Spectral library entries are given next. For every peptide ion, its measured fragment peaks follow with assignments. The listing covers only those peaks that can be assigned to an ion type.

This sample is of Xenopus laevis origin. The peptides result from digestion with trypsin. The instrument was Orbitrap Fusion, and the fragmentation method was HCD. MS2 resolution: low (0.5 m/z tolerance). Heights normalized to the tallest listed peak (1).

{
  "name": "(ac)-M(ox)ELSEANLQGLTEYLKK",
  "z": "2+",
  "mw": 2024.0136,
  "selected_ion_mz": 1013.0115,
  "data": [[136.10, 0.298, "immonium Y"], [190.05, 1.000, "b1"], [275.22, 0.308, "y2"], [319.02, 0.927, "b2"], [414.22, 0.263, "b3-H2O"], [432.13, 0.565, "b3"], [518.97, 0.384, "b4"], [551.22, 0.385, "y4"], [719.27, 0.309, "b6"], [781.49, 0.454, "y6"], [877.47, 0.212, "y7-NH3"], [946.18, 0.476, "b8"], [951.46, 0.646, "y8"], [1079.22, 0.348, "y9"], [1192.44, 0.459, "y10"], [1306.60, 0.528, "y11"], [1377.61, 0.261, "y12"], [1378.65, 0.257, "y12 iso1"], [1506.69, 0.263, "y13"], [1507.54, 0.151, "y13 iso1"], [1593.71, 0.369, "y14"], [1594.58, 0.323, "y14 iso1"], [1619.45, 0.100, "b14-H2O"], [1688.81, 0.101, "y15-H2O"], [1732.76, 0.060, "b15-H2O"]]
}
Assignment confidence: 99%